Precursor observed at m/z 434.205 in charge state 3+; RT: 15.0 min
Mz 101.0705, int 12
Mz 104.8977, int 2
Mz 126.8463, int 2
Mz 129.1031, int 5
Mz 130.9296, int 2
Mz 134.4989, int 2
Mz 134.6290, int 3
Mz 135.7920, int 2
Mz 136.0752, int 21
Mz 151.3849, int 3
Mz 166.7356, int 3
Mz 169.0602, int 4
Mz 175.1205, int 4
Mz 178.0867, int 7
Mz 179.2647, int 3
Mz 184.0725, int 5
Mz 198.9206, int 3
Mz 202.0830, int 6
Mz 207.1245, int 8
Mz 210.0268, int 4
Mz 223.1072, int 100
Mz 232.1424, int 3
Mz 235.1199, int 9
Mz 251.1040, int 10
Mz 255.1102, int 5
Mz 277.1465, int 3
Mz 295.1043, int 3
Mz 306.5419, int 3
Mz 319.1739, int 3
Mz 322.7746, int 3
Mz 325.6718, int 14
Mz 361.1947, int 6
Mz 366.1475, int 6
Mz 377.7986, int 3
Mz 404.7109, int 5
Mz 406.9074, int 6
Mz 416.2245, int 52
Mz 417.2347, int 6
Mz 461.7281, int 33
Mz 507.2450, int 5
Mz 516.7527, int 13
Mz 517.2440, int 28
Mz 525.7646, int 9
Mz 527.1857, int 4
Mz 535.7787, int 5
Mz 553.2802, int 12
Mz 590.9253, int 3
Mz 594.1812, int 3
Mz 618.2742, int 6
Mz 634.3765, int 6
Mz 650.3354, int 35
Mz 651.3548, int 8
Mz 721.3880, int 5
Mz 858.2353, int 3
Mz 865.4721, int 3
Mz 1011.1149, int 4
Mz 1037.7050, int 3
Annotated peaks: 175.1205 -> y1 +R, 232.1424 -> y2 +G, 319.1739 -> y3 +S, 416.2245 -> y4 +P, 553.2802 -> y5 +H, 277.1465 -> y5++, 650.3354 -> y6 +P, 325.6718 -> y6++, 721.3880 -> y7 +A, 361.1947 -> y7++, 404.7109 -> y8++ +S, 461.7281 -> y10++ +GG, 525.7646 -> y11++ +Q, 251.1040 -> b2 +SY, 516.7527 -> y11-H2O++, 517.2440 -> y11-NH3++, 223.1072 -> a2, 184.0725 -> int(GGS-H2O), 202.0830 -> int(GGS), 207.1245 -> int(PH-CO), 235.1199 -> int(PH), 101.0705 -> imm(Q), 136.0752 -> imm(Y)
Potential peptides: {"SYQGGSAPHPSGR": "near certain, 99%"}
Theoretical neutral mass: 1299.5956 Da
Matched intensity: 75%
Cleavages seen: 10 of 12
Neutral mass: 1299.593 Da
Stretches of unproven order: S1-Y2

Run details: The sample analysed here came from Homo sapiens. The peptides result from digestion with trypsin. Tandem mass spectra were obtained by HCD.